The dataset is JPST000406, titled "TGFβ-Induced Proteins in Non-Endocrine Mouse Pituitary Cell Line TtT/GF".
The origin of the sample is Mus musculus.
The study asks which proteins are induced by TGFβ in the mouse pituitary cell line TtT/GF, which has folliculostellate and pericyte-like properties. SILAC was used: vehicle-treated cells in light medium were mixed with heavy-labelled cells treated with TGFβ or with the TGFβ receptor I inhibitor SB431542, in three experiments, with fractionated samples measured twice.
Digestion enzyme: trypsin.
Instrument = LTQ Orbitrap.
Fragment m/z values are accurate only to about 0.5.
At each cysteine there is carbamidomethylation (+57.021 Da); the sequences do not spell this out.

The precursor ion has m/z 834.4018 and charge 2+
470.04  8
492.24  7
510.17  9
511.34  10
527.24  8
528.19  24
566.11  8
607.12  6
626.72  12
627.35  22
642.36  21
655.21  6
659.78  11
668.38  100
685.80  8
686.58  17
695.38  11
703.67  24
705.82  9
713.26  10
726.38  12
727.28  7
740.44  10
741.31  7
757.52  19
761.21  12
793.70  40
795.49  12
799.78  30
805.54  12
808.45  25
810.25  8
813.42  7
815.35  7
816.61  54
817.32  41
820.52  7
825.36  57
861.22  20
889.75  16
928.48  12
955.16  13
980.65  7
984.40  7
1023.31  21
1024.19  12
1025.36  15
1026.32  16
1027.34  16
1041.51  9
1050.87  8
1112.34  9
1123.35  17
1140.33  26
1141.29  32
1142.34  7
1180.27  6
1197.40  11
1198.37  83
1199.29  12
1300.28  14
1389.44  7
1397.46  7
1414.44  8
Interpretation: TYM(ox)DVMREQHLTK
Est. probability: 0.85
Could also be: anything else - 0.15
PTMs: oxidation on M3
Chemical formula: C70H114N20O23S2
Calculated mass: 1666.7807 Da
Precursor error: +5.0 ppm
Matched intensity: 11%
From protein: Splicing factor 3B subunit 1 (Sf3b1, Q99NB9)
Location: 151-163
Organism: Mus musculus
Observed mass: 1666.789 Da
Residues the ladder does not order: T1-D4, V5-K13
Annotated peaks:
y9	1141.29
b4	527.24
b8-NH3	1025.36
p-H2O++	825.36
y9 isotope	1142.34